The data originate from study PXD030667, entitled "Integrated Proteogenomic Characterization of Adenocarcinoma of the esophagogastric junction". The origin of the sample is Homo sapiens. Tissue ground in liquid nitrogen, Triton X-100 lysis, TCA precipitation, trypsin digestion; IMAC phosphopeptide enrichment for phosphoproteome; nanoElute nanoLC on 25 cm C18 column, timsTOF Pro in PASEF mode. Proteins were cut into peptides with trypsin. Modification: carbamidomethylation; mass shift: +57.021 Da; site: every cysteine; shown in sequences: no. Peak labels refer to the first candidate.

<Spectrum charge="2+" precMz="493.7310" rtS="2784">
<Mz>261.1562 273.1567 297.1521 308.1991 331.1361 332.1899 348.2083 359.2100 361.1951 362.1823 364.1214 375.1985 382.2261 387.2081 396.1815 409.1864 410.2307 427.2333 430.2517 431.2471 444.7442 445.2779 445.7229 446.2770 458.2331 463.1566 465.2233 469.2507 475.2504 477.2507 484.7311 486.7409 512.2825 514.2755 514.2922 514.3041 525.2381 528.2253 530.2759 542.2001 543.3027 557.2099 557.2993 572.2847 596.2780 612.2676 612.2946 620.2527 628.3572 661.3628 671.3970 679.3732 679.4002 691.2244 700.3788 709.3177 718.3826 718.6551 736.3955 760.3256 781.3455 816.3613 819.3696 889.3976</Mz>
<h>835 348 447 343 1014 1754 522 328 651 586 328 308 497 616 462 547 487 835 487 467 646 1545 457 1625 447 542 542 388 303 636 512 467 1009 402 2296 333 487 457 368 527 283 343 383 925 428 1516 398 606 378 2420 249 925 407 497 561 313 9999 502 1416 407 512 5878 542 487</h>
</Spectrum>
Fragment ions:
y3	261.1562
y4	332.1899
y5	445.2779
y6	612.2676
y8	816.3613
y9++	465.2233
b4	375.1985
b5	542.2001
y6-H3PO4	514.3041
y7-H3PO4	661.3628
y8-H3PO4	718.3826
b6-H3PO4	557.2993
b7-H3PO4	628.3572
precursor-H3PO4++	444.7442
precursor-H2O++	484.7311
First choice: GLGFS(ph)IAGGK (prob. 99%)
Calculated monoisotopic mass: 985.4634 Da
Mass error: -16.2 ppm
Share of listed intensity explained: 49%
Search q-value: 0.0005
Taxon: Homo sapiens
Observed mass: 985.447 Da
Order not fixed by the main ion series: G3-F4, G8-K10